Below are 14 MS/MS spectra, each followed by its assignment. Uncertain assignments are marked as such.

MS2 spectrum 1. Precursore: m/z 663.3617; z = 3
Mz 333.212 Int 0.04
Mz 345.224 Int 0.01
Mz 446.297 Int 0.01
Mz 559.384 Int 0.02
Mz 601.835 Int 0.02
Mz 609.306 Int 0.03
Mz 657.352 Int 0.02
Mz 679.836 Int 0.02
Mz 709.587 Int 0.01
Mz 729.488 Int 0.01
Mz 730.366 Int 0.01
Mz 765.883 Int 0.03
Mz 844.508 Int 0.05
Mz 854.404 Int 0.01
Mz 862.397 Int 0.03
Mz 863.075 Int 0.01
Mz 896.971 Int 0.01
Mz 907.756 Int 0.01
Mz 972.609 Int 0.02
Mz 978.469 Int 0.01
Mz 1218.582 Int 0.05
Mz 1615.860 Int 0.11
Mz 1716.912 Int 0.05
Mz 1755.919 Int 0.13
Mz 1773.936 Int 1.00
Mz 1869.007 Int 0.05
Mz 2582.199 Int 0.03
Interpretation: TLGTGD[Dehydrated]FENVKDGLLISVK, 55%; or TLGTGDFE[Dehydrated]NVKDGLLISVK, 15%; or TLGT[Dehydrated]GDFENVKDGLLISVK, 10%; or none of these, 20%
Ions assigned for the leading candidate: {"y(3)": 333.212, "y(4)": 446.297, "y(5)": 559.384, "precursor-18(3+)": 657.352, "y(7)": 729.488, "y(8)": 844.508, "y(9)": 972.609, "y(15)": 1615.860, "y(16)": 1716.912, "y(17)-18": 1755.919, "y(17)": 1773.936, "y(18)-18": 1869.007}

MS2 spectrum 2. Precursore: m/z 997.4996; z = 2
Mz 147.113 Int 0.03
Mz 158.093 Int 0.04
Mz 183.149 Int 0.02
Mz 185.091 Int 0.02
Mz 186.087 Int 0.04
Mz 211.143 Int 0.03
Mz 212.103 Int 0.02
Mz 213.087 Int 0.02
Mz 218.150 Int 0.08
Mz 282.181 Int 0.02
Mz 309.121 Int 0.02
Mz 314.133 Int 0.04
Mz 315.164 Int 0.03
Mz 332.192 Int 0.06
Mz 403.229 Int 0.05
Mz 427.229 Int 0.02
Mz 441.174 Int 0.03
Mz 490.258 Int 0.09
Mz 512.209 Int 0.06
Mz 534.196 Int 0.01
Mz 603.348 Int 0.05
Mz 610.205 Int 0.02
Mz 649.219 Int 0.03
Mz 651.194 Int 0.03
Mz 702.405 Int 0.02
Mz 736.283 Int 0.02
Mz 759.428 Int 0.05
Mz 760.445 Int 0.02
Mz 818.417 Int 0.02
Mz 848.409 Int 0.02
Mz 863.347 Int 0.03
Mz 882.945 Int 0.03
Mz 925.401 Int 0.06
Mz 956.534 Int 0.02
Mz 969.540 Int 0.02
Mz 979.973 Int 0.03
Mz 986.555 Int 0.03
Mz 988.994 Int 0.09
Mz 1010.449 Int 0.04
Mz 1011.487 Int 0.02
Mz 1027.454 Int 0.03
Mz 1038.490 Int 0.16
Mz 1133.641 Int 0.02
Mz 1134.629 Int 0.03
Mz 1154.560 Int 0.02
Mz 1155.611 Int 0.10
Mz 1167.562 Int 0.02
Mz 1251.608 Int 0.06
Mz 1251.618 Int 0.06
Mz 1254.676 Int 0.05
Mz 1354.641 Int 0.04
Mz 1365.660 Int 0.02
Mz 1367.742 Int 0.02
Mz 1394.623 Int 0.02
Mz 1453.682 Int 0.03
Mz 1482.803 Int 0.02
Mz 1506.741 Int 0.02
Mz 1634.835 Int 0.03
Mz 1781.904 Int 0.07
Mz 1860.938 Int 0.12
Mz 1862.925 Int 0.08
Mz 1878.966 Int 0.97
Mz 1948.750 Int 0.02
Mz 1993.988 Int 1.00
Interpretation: DPNNADLVFNLGVLSANAK, carrying a sodium ion in place of a proton (+21.982 Da) at an undetermined site, 90%
Ions assigned: {"y(1)": 147.113, "int. NA-28": 158.093, "a(2)": 185.091, "int. NA": 186.087, "int. PN": 212.103, "b(2)": 213.087, "y(2)": 218.150, "b(3)-18": 309.121, "y(3)-17": 315.164, "y(3)": 332.192, "y(4)": 403.229, "b(4)": 441.174, "y(5)": 490.258, "b(5)": 512.209, "y(6)": 603.348, "b(6)": 649.219, "y(7)": 702.405, "y(8)": 759.428, "y(17)-17(2+)": 882.945, "y(10)-17": 969.540, "y(10)": 986.555, "precursor-17(2+)": 988.994, "y(11)": 1133.641, "y(14)": 1482.803, "y(17)": 1781.904, "y(18)-18": 1860.938, "y(18)": 1878.966, "precursor": 1993.988}

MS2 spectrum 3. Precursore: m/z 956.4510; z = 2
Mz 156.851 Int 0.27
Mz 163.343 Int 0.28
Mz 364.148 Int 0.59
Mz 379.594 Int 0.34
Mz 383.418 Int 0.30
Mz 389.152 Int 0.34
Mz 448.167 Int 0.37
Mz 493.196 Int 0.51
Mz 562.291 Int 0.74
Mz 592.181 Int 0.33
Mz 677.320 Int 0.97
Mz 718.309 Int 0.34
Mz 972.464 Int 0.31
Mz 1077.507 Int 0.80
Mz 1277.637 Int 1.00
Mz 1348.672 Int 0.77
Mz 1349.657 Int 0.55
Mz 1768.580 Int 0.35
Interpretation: YEAEAATVTEAVN[Deamidated]GDRSK, 90%
Monoisotopic mass: 1910.8858 Da
Backbone bonds with an ion: 7 of 17
Ions assigned: {"b(3)": 364.148, "b(4)": 493.196, "y(5)": 562.291, "y(6)": 677.320, "b(7)-18": 718.309, "y(10)": 1077.507, "y(12)": 1277.637, "y(13)": 1348.672}

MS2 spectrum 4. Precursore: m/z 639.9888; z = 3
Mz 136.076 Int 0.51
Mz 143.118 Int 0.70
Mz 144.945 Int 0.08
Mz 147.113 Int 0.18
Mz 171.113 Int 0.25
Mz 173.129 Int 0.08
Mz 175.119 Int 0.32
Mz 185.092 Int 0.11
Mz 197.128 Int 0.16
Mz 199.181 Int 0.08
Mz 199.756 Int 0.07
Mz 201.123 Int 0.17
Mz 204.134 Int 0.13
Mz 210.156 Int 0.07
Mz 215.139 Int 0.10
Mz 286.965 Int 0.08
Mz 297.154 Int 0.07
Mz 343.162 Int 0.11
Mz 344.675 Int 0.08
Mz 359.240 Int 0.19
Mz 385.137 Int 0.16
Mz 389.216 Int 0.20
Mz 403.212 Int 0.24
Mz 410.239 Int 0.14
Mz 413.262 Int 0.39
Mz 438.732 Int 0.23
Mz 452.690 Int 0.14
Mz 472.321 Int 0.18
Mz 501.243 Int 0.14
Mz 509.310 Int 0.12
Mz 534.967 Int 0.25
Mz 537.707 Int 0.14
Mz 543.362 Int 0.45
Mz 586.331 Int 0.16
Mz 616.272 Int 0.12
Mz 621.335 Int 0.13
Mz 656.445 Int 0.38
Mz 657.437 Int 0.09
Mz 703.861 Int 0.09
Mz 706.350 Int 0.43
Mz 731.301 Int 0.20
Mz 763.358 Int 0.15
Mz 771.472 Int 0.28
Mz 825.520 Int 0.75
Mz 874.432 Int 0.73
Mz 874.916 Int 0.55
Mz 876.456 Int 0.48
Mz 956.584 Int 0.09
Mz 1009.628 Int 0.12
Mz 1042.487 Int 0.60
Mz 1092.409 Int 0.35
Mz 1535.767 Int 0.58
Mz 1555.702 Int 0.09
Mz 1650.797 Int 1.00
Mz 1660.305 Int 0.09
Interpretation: AVPDGDEYDK[Carbamidomethyl]DIALAIR, 40%; or AVPDGDEYD[Carbamidomethyl]KDIALAIR, 10%; or AVPDGD[Carbamidomethyl]EYDKDIALAIR, 10%; or AVPD[Carbamidomethyl]GDEYDKDIALAIR, 5%; or none of these, 35%
Ions assigned for the leading candidate: {"Y immonium": 136.076, "a(2)": 143.118, "b(2)": 171.113, "y(1)": 175.119, "int. VP": 197.128, "y(3)": 359.240, "int. PDGD": 385.137, "y(4)": 472.321, "y(5)": 543.362, "y(6)": 656.445, "y(7)": 771.472, "y(15)(2+)": 874.432, "y(8)": 956.584, "y(13)": 1535.767, "y(14)": 1650.797}

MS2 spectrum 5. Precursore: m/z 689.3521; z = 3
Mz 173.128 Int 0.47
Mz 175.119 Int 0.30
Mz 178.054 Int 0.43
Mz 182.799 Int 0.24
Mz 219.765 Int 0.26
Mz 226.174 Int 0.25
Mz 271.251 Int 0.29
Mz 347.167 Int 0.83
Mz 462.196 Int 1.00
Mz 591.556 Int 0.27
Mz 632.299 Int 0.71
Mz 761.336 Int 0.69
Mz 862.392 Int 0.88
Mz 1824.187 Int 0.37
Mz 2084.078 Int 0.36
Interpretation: IKKYEAEAATVTEAVN[Deamidated]GDR, 90%
Monoisotopic mass: 2065.0328 Da
Backbone bonds with an ion: 6 of 18
Ions assigned: {"y(1)": 175.119, "y(3)": 347.167, "y(4)": 462.196, "y(6)": 632.299, "y(7)": 761.336, "y(8)": 862.392}

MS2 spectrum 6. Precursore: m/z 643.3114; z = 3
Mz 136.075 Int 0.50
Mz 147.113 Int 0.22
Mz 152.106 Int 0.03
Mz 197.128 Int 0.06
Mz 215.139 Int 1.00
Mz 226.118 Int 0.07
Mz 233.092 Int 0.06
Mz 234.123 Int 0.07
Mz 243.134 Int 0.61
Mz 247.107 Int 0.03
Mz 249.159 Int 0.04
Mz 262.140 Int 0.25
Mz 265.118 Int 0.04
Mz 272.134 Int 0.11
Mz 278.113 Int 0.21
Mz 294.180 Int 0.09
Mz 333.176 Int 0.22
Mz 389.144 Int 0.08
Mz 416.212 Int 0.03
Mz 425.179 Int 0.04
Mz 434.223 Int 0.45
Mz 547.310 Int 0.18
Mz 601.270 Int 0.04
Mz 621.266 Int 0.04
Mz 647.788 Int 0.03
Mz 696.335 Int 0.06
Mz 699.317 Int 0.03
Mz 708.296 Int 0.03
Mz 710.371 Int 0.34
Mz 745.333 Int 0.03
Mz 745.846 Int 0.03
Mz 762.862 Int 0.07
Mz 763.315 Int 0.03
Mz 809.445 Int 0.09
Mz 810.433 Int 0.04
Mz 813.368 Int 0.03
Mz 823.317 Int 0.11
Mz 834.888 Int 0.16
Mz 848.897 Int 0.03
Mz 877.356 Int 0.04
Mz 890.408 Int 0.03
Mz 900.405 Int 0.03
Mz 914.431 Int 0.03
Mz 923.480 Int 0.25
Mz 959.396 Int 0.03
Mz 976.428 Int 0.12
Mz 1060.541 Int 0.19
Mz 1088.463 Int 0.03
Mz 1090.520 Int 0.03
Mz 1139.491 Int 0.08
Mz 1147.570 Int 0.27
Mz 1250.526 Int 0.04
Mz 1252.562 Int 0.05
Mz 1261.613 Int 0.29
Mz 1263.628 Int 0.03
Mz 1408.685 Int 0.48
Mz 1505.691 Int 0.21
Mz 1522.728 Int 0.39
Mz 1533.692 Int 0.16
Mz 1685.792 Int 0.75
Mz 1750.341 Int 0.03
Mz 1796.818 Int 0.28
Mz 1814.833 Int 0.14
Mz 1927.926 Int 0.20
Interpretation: not identified

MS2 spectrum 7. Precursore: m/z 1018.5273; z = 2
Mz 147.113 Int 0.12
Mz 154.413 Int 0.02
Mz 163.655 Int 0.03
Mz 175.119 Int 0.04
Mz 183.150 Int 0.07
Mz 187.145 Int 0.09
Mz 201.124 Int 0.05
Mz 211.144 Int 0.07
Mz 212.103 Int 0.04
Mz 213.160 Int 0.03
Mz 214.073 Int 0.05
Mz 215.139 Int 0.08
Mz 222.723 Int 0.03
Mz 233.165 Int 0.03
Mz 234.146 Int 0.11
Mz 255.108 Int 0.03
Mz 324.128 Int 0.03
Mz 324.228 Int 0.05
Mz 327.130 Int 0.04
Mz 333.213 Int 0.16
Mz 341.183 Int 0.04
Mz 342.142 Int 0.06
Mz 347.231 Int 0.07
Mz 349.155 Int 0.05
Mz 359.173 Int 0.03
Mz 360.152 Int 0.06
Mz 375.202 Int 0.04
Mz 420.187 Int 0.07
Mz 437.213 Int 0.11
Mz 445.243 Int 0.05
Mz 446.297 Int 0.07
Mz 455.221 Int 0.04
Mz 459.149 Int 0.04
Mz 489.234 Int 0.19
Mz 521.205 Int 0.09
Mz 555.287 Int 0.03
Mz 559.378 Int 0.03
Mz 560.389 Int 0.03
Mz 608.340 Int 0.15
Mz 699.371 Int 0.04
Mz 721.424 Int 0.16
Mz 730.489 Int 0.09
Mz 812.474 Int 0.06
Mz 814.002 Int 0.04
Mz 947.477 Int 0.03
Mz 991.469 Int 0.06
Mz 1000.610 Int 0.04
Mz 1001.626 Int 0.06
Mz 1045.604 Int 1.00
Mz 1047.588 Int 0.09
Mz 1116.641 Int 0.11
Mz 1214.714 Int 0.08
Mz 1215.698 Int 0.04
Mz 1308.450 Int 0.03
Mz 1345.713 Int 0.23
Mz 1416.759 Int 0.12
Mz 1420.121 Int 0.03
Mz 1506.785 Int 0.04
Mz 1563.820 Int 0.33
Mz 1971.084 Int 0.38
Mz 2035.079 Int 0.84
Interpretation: GGSASIFANN[Deamidated]APGGIINFISK, 55%; or GGSASIFAN[Deamidated]NAPGGIINFISK, 45%
Ions assigned for the leading candidate: {"y(1)": 147.113, "int. SI": 201.124, "int. PGG": 212.103, "y(2)": 234.146, "b(4)-18": 255.108, "b(5)-18": 342.142, "y(3)": 347.231, "b(5)": 360.152, "int. INF": 375.202, "b(6)-18": 455.221, "y(5)": 608.340, "y(6)": 721.424, "y(10)": 1045.604, "y(11)": 1116.641, "y(13)": 1345.713, "y(14)": 1416.759, "y(15)": 1563.820}

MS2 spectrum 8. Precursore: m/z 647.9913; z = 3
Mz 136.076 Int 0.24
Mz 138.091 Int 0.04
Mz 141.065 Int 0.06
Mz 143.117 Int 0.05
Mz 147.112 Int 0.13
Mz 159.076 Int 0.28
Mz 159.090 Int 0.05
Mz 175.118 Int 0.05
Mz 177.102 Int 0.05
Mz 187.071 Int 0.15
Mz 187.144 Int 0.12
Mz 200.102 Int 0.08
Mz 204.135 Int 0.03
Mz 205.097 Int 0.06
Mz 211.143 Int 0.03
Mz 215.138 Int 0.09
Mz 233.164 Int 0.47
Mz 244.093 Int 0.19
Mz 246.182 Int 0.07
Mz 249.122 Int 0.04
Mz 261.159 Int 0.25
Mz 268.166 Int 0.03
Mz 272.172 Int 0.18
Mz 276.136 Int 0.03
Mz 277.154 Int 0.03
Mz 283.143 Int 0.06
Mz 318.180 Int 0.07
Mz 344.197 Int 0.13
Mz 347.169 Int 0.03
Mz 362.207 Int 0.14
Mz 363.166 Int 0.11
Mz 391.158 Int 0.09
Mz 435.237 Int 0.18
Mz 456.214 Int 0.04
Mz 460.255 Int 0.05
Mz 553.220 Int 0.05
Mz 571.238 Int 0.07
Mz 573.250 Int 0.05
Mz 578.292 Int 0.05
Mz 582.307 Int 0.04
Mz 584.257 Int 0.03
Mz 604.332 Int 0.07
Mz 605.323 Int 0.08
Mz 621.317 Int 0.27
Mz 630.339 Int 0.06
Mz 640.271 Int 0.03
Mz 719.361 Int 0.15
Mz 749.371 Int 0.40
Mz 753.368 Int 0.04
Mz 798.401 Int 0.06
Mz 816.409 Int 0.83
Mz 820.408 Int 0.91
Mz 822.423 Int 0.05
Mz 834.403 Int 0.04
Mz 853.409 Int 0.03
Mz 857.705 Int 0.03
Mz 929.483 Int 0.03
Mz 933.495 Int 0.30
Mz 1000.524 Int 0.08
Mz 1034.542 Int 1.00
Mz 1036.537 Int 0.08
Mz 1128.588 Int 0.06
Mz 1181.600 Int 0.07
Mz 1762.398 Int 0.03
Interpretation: DAGFIYFGAALPN[Deamidated]DKDVK, 98%
Monoisotopic mass: 1940.9520 Da
Backbone bonds with an ion: 11 of 17
Ions assigned: {"Y immonium": 136.076, "y(1)": 147.112, "a(2)": 159.076, "b(2)": 187.071, "int. GAA": 200.102, "b(3)": 244.093, "y(2)": 246.182, "int. AGF": 276.136, "int. GFI": 318.180, "int. FGAA": 347.169, "a(4)": 363.166, "b(4)": 391.158, "int. PN[Deamidated]DKD": 571.238, "y(5)": 604.332, "y(6)": 719.361, "y(7)-18": 798.401, "y(7)": 816.409, "y(8)": 929.483, "y(9)": 1000.524, "y(11)": 1128.588}

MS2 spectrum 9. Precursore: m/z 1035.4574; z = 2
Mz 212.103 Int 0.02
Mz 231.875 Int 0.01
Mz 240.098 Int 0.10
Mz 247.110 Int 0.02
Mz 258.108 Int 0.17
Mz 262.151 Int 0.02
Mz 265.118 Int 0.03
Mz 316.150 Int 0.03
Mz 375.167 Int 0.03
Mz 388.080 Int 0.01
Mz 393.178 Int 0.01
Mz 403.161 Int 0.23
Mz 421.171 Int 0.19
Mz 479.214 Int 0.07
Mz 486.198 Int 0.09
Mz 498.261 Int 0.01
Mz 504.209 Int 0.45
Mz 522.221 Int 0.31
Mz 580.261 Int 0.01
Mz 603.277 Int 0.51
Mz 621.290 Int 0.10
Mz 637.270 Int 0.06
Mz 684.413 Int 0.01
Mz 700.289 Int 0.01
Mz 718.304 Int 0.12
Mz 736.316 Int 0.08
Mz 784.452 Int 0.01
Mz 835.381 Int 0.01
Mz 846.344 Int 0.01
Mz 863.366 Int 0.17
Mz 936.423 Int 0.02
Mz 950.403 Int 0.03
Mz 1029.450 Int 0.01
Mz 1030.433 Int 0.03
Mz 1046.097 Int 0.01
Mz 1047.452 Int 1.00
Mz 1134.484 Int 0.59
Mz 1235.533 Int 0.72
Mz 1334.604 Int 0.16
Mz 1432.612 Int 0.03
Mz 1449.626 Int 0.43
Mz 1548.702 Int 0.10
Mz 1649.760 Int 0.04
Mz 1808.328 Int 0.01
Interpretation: Q[+0.9840]FKDTDGDGVIDKQDAC[+58.0055]R, 35%; or none of these, 65%
Ions assigned: {"b(5)-18": 603.277, "b(5)": 621.290, "b(6)-18": 718.304, "b(6)": 736.316, "y(12)": 1334.604, "y(13)-17": 1432.612, "y(13)": 1449.626}

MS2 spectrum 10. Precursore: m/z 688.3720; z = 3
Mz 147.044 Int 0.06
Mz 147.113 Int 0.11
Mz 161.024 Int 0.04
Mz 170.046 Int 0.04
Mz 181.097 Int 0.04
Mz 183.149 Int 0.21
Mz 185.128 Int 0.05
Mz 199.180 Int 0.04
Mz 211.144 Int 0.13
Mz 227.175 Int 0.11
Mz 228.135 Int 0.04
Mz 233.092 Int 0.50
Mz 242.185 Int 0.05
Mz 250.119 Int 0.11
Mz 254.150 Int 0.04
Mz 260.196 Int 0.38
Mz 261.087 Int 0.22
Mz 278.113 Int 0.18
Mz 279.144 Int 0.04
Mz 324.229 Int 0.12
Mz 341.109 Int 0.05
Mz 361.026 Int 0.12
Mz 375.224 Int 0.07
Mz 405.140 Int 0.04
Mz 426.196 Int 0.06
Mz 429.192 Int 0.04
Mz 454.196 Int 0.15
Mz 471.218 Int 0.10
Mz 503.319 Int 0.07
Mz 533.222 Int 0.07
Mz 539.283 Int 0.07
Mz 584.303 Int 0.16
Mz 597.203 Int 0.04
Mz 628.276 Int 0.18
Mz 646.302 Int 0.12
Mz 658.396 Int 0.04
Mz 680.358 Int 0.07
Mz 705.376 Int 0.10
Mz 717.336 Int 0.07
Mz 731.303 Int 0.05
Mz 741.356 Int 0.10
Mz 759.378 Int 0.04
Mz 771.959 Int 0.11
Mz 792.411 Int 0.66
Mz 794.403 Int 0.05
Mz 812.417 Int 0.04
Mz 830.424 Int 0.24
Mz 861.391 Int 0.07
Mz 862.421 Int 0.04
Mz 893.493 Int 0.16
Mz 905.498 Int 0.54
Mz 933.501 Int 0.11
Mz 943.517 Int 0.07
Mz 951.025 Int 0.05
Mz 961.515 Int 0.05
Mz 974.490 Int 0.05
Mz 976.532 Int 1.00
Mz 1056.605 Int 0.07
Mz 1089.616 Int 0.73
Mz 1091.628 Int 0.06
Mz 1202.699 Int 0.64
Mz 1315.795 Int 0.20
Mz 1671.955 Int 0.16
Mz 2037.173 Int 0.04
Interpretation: YNN[Deamidated]GANLLLLAISSDKDLK, 98%
Monoisotopic mass: 2062.0946 Da
Backbone bonds with an ion: 13 of 18
Ions assigned: {"y(1)": 147.113, "int. LA": 185.128, "int. LL-28": 199.180, "int. LL": 227.175, "int. NL": 228.135, "y(2)-18": 242.185, "a(2)": 250.119, "y(2)": 260.196, "b(2)-17": 261.087, "b(2)": 278.113, "y(3)": 375.224, "y(4)": 503.319, "y(12)(2+)": 658.396, "y(6)": 705.376, "b(7)-17": 731.303, "y(14)(2+)": 771.959, "y(7)": 792.411, "y(17)(2+)": 893.493, "y(8)": 905.498, "b(9)": 974.490, "y(9)": 976.532, "y(10)": 1089.616, "y(11)": 1202.699, "y(12)": 1315.795}

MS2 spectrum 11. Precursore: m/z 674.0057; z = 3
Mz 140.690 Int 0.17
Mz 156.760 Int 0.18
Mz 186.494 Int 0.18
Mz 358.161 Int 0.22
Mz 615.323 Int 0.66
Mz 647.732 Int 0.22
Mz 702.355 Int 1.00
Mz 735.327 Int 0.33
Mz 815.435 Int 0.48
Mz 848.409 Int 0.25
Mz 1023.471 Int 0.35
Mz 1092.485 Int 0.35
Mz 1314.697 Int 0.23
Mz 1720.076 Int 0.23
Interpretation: KN[Deamidated]DFTQIDELISGGPAWK, 75%; or KNDFTQ[Deamidated]IDELISGGPAWK, 10%; or none of these, 15%
Ions assigned for the leading candidate: {"int. IDE": 358.161, "y(6)": 615.323, "y(7)": 702.355, "b(6)": 735.327, "y(8)": 815.435, "b(7)": 848.409, "b(9)": 1092.485}

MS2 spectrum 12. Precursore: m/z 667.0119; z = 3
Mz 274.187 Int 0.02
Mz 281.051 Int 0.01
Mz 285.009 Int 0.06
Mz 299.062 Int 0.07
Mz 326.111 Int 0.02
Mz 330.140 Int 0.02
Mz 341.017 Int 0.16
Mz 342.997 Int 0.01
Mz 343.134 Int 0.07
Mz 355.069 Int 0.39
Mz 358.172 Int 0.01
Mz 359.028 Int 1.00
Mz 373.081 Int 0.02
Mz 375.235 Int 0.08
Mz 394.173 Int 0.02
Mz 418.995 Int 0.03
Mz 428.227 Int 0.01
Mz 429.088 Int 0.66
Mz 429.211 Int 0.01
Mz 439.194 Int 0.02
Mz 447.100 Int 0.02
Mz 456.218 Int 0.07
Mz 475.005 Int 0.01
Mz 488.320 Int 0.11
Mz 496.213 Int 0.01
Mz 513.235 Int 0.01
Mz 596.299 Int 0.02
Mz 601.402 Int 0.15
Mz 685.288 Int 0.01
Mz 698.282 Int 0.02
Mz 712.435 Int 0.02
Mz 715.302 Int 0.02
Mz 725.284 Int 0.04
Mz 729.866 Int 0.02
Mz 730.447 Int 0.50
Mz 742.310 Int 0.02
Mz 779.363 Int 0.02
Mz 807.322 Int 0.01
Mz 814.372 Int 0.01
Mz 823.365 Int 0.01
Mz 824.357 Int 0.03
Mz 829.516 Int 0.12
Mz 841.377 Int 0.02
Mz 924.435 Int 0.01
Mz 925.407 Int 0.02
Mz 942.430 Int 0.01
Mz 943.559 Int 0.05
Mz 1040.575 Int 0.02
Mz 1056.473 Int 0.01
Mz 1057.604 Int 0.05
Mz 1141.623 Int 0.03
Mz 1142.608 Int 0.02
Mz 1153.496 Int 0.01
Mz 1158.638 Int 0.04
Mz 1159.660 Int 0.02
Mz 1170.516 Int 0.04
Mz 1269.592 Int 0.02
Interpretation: [Carbamidomethyl]-GNNLGGDGVTNNVEILTVR, 50%; or none of these, 50%
Ions assigned: {"y(2)": 274.187, "b(3)-17": 326.111, "int. TNN": 330.140, "b(3)": 343.134, "y(3)": 375.235, "a(4)": 428.227, "int. VTNN": 429.211, "b(4)-17": 439.194, "b(4)": 456.218, "y(4)": 488.320, "b(5)-17": 496.213, "b(5)": 513.235, "y(5)": 601.402, "b(7)": 685.288, "y(6)-18": 712.435, "b(8)-17": 725.284, "y(6)": 730.447, "b(8)": 742.310, "b(9)-18": 823.365, "b(9)-17": 824.357, "y(7)": 829.516, "b(9)": 841.377, "b(10)-17": 925.407, "b(10)": 942.430, "y(8)": 943.559, "y(9)-17": 1040.575, "b(11)": 1056.473, "y(9)": 1057.604, "y(10)-17": 1141.623, "b(12)-17": 1153.496, "y(10)": 1158.638, "b(12)": 1170.516, "b(13)": 1269.592}

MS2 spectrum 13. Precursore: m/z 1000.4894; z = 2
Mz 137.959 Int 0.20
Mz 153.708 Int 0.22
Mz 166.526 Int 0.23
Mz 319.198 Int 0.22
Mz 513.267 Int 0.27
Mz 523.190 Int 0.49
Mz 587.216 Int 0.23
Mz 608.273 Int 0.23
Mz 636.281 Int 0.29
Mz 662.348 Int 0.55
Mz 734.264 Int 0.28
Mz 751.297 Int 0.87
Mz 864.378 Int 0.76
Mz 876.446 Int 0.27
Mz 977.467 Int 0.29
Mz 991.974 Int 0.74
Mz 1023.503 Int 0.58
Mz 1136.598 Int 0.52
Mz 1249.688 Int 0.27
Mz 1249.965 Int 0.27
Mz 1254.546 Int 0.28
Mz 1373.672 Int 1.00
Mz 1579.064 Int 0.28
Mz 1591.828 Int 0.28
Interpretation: [Formyl]-HQDNLDLLFVDGNTATAK, 90%
Monoisotopic mass: 1998.9647 Da
Backbone bonds with an ion: 9 of 17
Ions assigned: {"y(3)": 319.198, "b(4)": 523.190, "b(5)": 636.281, "y(7)": 662.348, "b(6)-17": 734.264, "b(6)": 751.297, "b(7)": 864.378, "y(9)": 876.446, "b(8)": 977.467, "precursor-17(2+)": 991.974, "y(10)": 1023.503, "y(11)": 1136.598, "y(12)": 1249.688, "y(15)": 1591.828}

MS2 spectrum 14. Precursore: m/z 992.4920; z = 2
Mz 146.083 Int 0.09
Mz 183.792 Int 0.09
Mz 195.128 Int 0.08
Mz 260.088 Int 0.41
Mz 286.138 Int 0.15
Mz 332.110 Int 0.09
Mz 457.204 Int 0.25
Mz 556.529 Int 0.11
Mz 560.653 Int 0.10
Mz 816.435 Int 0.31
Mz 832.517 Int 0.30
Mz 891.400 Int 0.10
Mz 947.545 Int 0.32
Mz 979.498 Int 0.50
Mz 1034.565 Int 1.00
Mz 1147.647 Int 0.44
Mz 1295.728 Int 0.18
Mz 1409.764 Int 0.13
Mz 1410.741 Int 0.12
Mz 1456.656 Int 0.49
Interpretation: SGDVSEDFLSN[Deamidated]GLTLTSLK, 90%
Monoisotopic mass: 1982.9684 Da
Backbone bonds with an ion: 6 of 18
Ions assigned: {"b(3)": 260.088, "int. N[Deamidated]GL": 286.138, "int. SED": 332.110, "y(8)": 832.517, "y(9)": 947.545, "y(10)": 1034.565, "y(11)": 1147.647, "y(13)": 1409.764}

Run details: Taxon: Flavobacterium johnsoniae. The study asks which PorP/SprF-like shuttle proteins recognize Type B C-terminal domains (CTDs) of type IX secretion substrates in Flavobacterium johnsoniae. Strains producing sfGFP fused to various CTDs, or periplasmic sfGFP as a control, were cross-linked and anti-GFP pull-downs were analysed by label-free quantitative proteomics, with three biological replicates each injected three times. The digest was prepared with trypsin. Data acquired on Q Exactive Plus. The peak lists were processed by MaxQuant, which moves fragments of known charge to their 1+ m/z.